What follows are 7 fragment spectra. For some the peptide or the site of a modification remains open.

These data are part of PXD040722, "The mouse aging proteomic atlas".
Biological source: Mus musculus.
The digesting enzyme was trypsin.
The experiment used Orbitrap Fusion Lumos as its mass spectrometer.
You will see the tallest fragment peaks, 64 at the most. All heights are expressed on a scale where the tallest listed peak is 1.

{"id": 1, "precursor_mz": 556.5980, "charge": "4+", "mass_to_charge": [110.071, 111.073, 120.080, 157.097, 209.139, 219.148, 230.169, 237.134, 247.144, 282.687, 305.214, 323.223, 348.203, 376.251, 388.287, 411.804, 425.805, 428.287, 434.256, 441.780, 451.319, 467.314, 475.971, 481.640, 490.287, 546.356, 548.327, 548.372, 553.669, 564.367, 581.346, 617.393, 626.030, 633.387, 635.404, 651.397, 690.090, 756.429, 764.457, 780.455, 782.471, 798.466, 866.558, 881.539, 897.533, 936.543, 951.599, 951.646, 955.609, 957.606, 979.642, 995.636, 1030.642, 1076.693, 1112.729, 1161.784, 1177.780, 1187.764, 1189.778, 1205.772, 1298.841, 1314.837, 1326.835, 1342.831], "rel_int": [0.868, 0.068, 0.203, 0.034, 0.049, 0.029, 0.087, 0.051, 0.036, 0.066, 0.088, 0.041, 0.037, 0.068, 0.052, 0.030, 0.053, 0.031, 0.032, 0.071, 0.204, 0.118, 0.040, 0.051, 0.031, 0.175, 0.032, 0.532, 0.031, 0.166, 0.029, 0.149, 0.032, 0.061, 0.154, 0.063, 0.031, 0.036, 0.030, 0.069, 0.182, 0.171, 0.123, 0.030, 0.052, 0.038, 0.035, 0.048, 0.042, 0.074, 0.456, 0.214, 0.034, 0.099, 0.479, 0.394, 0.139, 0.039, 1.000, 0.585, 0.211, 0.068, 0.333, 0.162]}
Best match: (+304.21)-EK(+304.21)IPLHVFSP(+15.99)K(+304.21)
Match probability: 70%
Close rivals: none in contention
Peak labels:
  1189.78 b5
  110.07 immonium H
  979.64 b3
  1161.78 a5
  1326.84 b6
  1298.84 a6
  451.32 y1
  120.08 immonium F
  546.36 y2-18
  798.47 y4
  564.37 y2
  866.56 b2
  1076.69 b4
  305.21 whole tag
  780.46 y4-18
  111.07 immonium H M+1
  282.69 y2^2
  651.40 y3
  633.39 y3-18
  897.53 y5
  237.13 int(HV)
  209.14 int(HV-28)
  951.65 a3
  475.97 b7^3
  348.20 int(PLH)
  247.14 int(VF)
  434.26 b1
  219.15 int(VF-28)

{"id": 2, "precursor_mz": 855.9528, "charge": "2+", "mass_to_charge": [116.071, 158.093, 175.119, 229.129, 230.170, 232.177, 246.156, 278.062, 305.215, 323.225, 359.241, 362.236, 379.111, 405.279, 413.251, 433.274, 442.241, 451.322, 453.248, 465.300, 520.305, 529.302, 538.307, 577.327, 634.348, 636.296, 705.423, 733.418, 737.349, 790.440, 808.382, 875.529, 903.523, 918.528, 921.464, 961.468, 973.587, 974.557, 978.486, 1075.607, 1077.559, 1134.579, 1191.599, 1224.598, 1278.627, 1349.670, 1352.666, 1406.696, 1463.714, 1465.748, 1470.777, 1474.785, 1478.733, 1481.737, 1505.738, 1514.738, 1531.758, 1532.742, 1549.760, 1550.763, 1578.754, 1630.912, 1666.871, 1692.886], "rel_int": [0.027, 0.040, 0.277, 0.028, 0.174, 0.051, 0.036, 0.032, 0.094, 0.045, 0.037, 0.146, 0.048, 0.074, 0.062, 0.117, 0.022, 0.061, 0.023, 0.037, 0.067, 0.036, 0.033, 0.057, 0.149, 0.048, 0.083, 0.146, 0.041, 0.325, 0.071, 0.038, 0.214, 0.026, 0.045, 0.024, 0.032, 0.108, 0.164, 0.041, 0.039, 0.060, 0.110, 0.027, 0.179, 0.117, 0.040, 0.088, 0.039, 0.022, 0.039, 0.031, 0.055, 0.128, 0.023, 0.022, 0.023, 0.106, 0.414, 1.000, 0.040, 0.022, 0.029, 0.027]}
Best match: [+304.2071]-GASGGVGLATC[+45.9877]QIAR
Match probability: 90%
Close rivals: none in contention
From protein: Quinone oxidoreductase (Cryz, P47199) | Taxon: Mus musculus
Peak labels:
  790.44 b7
  175.12 y1
  903.52 b8
  1278.63 y13
  978.49 y9
  634.35 b5
  733.42 b6
  362.24 b1
  433.27 b2
  1349.67 y14
  1191.60 y12
  974.56 b9
  305.22 whole tag
  705.42 a6
  405.28 a2
  808.38 y7
  520.31 b3
  1134.58 y11
  577.33 b4
  636.30 y5
  379.11 int(TC[+45.9877]Q)
  921.46 y8
  1075.61 b10
  737.35 y6
  1352.67 b12
  158.09 y1-17
  1077.56 y10
  875.53 a8
  359.24 y3
  246.16 y2
  278.06 int(C[+45.9877]Q)
  229.13 y2-17
  1224.60 b11
  961.47 y9-17
  1465.75 b13

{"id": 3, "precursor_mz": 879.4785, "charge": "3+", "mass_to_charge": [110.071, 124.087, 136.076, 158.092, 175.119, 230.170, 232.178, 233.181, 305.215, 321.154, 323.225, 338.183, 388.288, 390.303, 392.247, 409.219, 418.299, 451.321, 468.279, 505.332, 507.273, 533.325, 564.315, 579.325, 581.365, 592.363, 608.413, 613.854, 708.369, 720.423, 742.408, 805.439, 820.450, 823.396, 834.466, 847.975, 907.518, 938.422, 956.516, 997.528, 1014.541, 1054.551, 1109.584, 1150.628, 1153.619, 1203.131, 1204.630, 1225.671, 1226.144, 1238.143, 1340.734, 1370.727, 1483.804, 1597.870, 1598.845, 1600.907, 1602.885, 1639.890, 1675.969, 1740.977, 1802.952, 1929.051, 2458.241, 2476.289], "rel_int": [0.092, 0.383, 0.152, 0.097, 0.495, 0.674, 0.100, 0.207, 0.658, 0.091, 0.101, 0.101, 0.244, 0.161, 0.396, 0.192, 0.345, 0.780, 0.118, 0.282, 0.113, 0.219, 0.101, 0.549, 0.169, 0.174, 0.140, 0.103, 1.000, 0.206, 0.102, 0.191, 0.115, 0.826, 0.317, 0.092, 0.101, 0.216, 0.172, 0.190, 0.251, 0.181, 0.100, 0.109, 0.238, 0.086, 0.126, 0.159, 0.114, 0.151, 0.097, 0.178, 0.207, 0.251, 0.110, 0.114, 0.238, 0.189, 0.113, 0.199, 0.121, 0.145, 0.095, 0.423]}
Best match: (+304.21)-SLSQNYGVLK(+304.21)N(+0.98)DEGIAYR
Match probability: 99%
Close rivals: none in contention
Intensity explained: 52% | Backbone bonds with an ion: 16 of 17 | From protein: Peroxiredoxin-2 (Prdx2, Q61171) | Taxon: Mus musculus
Peak labels:
  708.37 y6
  823.40 y7
  305.22 whole tag
  579.33 y5
  175.12 y1
  392.25 b1
  834.47 b5
  505.33 b2
  1153.62 b8
  938.42 y8
  1483.80 y10
  720.42 b4
  409.22 y3
  997.53 b6
  1639.89 y12
  1054.55 b7
  1370.73 y9
  592.36 b3
  956.52 b12-17^2
  136.08 immonium Y
  1929.05 b12
  1802.95 y13
  820.45 y12^2
  742.41 y10^2
  907.52 b11^2
  338.18 y2
  158.09 y1-17
  321.15 y2-17

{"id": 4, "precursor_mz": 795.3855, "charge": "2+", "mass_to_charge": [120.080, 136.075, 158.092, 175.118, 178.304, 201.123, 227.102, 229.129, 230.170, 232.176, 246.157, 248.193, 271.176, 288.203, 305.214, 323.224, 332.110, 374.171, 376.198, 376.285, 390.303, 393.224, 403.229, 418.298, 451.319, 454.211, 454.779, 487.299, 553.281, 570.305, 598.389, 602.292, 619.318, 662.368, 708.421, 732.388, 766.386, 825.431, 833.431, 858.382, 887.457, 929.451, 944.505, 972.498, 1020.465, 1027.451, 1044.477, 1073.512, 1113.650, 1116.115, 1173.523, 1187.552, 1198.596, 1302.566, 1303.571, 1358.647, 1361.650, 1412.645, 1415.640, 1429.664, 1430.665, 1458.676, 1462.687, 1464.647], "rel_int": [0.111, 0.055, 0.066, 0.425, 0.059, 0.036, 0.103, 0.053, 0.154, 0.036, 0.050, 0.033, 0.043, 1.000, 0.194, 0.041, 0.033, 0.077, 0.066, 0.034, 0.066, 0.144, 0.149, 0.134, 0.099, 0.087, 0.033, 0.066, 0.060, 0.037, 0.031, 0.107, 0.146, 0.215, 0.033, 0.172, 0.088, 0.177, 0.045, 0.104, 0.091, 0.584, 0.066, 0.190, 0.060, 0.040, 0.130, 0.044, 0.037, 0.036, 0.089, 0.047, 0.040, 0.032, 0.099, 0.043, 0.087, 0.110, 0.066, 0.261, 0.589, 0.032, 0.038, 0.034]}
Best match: [+304.2071]-C[+45.9877]VW[+3.9949]DLTDDLR
Match probability: 40%
Close rivals: none in contention
Peak labels:
  288.20 y2
  175.12 y1
  305.21 whole tag
  732.39 y6
  403.23 y3
  858.38 b4
  454.21 b1
  1415.64 b9
  158.09 y1-17
  553.28 b2
  1020.47 y8-17
  271.18 y2-17
  332.11 int(TDD)
  1302.57 b8

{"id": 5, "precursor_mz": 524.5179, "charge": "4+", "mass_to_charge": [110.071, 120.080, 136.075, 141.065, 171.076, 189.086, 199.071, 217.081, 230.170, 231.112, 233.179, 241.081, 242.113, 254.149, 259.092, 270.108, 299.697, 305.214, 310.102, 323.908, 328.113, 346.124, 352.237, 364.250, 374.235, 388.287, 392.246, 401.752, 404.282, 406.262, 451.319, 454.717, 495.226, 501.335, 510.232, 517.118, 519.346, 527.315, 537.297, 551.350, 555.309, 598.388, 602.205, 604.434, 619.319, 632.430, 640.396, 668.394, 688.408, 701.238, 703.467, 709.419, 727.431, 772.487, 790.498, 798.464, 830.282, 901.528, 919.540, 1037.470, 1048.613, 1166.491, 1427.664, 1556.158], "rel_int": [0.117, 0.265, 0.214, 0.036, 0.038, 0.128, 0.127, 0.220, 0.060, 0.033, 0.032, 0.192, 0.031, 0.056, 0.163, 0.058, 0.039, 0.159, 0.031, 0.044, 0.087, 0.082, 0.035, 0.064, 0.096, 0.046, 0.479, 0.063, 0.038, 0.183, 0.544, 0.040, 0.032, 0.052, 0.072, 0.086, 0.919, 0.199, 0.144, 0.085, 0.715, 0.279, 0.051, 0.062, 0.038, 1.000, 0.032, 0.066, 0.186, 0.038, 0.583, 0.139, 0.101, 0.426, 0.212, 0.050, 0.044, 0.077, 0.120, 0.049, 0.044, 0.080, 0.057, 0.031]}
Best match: (+304.21)-SYLSEEM(+15.99)IAEFK(+304.21) plus an aluminium ion in place of three protons (+23.958 Da), site not determined
Match probability: 90%
Close rivals: none in contention
From protein: Troponin C, skeletal muscle (Tnnc2, P20801) | Taxon: Mus musculus
Peak labels:
  555.31 b2
  451.32 y1
  392.25 b1
  598.39 y2
  120.08 immonium F
  136.08 immonium Y
  527.32 a2
  305.21 whole tag
  537.30 b2-18
  709.42 y3-18
  727.43 y3
  517.12 int(SE(+23.96)EM(+15.99))
  1166.49 b7-18
  668.39 b3
  364.25 a1
  1427.66 y9
  798.46 y4
  1037.47 b6
  299.70 y2^2
  640.40 a3

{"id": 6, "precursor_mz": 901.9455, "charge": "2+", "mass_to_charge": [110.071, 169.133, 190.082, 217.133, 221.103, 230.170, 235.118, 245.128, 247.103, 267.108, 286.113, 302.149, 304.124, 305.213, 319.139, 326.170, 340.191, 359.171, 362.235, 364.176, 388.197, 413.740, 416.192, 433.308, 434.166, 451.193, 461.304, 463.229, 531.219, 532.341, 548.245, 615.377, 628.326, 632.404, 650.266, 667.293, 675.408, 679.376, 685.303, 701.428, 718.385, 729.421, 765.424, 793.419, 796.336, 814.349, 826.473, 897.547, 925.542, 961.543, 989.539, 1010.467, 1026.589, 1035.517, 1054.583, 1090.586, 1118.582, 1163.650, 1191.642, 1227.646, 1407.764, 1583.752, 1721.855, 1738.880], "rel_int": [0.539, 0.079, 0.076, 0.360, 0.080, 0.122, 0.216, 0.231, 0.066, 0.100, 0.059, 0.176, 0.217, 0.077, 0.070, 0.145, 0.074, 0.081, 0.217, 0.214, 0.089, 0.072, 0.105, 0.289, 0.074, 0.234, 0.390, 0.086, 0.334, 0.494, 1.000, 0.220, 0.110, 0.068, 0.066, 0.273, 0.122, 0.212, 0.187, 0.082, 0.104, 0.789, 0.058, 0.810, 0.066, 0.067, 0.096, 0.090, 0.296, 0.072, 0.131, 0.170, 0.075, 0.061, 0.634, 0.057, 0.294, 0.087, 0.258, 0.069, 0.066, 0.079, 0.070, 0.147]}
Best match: (+304.21)-GVAM(+15.99)NPVEHPFGGGN
Match probability: 99%
Close rivals: none in contention
Intensity explained: 82% | Backbone bonds with an ion: 12 of 14 | From protein: Large ribosomal subunit protein uL2 (Rpl8, P62918) | Taxon: Mus musculus
Peak labels:
  548.25 y6
  793.42 b5
  729.42 b5-64
  1054.58 b8-64
  110.07 immonium H
  532.34 b3
  461.30 b2
  217.13 int(PF-28)
  531.22 y6-17
  925.54 b7-64
  1118.58 b8
  433.31 a2
  1191.64 b9-64
  451.19 y5
  245.13 int(PF)
  615.38 b4-64
  362.24 b1
  304.12 y4
  235.12 int(HP)
  679.38 b4
  685.30 y7
  302.15 int(PFG)
  1010.47 y10
  326.17 int(PVE)
  989.54 b7
  628.33 b9^2
  416.19 int(PFGGG)
  267.11 int(EH)
  826.47 b6-64
  463.23 int(PVEH)
  359.17 int(PFGG)
  305.21 whole tag
  190.08 y2
  434.17 y5-17
  961.54 a7
  319.14 int(FGGG)
  814.35 y8
  796.34 y8-18
  247.10 y3
  286.11 y4-18
  765.42 a5
  1090.59 a8

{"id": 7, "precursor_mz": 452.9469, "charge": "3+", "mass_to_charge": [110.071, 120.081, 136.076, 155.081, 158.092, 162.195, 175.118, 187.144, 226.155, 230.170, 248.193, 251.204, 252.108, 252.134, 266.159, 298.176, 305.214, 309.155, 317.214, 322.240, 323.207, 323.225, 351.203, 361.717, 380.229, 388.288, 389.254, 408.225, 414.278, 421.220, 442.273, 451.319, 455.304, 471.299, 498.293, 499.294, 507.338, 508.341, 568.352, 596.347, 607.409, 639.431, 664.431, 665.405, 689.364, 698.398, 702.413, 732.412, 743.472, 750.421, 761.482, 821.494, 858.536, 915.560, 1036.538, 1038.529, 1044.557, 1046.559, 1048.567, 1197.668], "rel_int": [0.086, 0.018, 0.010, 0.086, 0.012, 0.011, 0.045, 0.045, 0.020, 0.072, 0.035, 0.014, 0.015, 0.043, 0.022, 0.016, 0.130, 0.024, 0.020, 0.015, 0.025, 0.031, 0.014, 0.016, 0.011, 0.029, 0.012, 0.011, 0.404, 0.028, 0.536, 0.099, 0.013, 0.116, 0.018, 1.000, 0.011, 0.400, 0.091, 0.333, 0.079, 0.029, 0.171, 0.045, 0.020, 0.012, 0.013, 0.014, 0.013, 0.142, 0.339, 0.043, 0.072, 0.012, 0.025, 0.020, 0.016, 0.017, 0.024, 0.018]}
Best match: (+304.21)-HGPPGVGK(+304.21)
Match probability: 99%
Close rivals: none in contention
Intensity explained: 83% | Backbone bonds with an ion: 7 of 7 | From protein: Lon protease homolog, mitochondrial (Lonp1, Q8CGK3) | Taxon: Mus musculus
Peak labels:
  499.29 b2
  442.27 b1
  414.28 a1
  508.34 y2
  761.48 y5
  596.35 b3
  664.43 y4
  750.42 b5
  305.21 whole tag
  471.30 a2
  451.32 y1
  568.35 a3
  110.07 immonium H
  155.08 int(GP)
  607.41 y3
  858.54 y6
  252.13 int(GPP)
  309.16 int(GPPG)
  732.41 b5-18
  351.20 int(PPGV)
  915.56 y7
  408.23 int(PPGVG)